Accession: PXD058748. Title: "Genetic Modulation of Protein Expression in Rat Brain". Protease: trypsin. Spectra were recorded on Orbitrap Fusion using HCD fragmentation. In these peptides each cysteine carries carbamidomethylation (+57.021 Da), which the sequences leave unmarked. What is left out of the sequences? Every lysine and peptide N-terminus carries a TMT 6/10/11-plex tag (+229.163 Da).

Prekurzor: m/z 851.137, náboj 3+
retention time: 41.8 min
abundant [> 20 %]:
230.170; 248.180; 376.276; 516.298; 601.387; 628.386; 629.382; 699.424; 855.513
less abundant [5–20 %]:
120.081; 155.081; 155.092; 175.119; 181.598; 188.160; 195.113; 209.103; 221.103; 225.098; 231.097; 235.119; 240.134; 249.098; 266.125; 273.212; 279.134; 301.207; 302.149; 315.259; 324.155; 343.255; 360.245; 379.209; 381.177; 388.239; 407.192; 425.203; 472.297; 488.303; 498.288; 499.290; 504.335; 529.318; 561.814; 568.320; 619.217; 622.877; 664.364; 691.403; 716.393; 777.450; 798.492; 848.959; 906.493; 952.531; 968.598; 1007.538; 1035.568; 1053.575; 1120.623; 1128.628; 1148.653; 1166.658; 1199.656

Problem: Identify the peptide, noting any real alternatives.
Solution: {"ASQLPPETLHQITELCGAK": "99%"}

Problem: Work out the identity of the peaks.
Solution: 230.170 whole tag | 273.212 a1 | 301.207 b1 | 324.155 PPE internal | 360.245 a2 | 376.276 y1 | 379.209 LHQ internal | 388.239 b2 | 425.203 PPET internal | 488.303 a3 | 498.288 b3-H2O | 504.335 y3 | 516.298 b3 | 601.387 a4 | 629.382 b4 | 664.364 y4 | 716.393 b11++ | 777.450 y5 | 906.493 y6 | 952.531 b7 | 1007.538 y7 | 1035.568 b8-H2O | 1053.575 b8 | 1120.623 y8 | 1148.653 b9-H2O | 1166.658 b9